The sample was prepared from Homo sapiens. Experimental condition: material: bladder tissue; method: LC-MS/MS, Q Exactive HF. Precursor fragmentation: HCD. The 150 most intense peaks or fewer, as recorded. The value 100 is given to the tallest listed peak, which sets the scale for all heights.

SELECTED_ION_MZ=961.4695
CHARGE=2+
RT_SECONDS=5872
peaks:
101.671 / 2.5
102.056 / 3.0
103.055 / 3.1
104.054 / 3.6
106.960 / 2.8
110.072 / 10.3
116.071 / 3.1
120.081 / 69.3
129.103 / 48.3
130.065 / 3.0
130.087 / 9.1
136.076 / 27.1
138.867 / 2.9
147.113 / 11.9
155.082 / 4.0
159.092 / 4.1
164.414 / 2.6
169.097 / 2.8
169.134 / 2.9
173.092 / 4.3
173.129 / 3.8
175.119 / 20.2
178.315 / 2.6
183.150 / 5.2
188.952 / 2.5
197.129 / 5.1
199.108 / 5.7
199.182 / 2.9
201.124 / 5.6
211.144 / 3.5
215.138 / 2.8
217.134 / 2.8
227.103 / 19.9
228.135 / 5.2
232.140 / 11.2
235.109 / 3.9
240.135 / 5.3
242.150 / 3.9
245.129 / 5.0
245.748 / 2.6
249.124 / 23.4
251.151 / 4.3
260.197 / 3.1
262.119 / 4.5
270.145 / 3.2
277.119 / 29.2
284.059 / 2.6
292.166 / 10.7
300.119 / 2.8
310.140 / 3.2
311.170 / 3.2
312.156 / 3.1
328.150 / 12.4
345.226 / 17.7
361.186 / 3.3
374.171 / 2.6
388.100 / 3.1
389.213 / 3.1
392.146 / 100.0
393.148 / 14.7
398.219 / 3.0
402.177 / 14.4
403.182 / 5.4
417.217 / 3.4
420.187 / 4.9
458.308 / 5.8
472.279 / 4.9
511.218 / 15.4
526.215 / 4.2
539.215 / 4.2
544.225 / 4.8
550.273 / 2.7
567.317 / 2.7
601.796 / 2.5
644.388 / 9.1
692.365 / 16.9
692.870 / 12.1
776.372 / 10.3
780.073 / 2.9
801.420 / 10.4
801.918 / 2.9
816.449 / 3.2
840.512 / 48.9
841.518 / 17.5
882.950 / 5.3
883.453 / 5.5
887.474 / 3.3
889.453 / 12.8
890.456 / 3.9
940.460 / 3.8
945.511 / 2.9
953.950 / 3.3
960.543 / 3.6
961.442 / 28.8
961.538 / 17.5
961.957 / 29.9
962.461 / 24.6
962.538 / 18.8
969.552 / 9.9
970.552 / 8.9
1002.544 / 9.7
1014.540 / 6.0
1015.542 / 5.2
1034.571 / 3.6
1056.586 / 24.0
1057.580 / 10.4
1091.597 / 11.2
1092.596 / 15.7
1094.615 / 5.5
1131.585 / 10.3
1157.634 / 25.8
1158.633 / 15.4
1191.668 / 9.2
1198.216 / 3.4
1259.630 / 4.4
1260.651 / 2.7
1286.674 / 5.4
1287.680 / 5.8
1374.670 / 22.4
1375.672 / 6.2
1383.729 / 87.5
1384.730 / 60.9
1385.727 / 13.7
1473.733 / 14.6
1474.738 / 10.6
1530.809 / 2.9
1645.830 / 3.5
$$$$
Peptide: FEDFPETSEPVWILGR (0.99)
Theoretical neutral mass: 1920.9258 Da; Share of listed intensity explained: 55%; Bond coverage: 13 of 15; Source protein: Cysteine protease ATG4B (ATG4B, Q9Y4P1); Residues the ladder does not order: F1-E2, P10-V11
Peaks accounted for: 175.119 (y1), 232.140 (y2), 345.226 (y3), 458.308 (y4), 644.388 (y5), 840.512 (y7), 969.552 (y8), 1056.586 (y9), 1157.634 (y10), 1286.674 (y11), 1383.729 (y12), 692.365 (y12 2+), 1530.809 (y13), 1645.830 (y14), 277.119 (b2), 392.146 (b3), 539.215 (b4), 249.124 (a2), 511.218 (a4), 169.134 (internal PV-CO), 197.129 (internal PV), 199.108 (internal PE-CO), 217.134 (internal FP-CO), 227.103 (internal PE), 245.129 (internal FP), 310.140 (internal PET-H2O), 328.150 (internal PET), 374.171 (internal FPE), 544.225 (internal PETSE), 102.056 (Imm-E), 120.081 (Imm-F), 159.092 (Imm-W), 393.148 (b3 isotope), 692.870 (y12 2+ isotope), 841.518 (y7 isotope), 970.552 (y8 isotope), 1057.580 (y9 isotope), 1158.633 (y10 isotope), 1287.680 (y11 isotope), 1384.730 (y12 isotope), 1385.727 (y12 2nd isotope)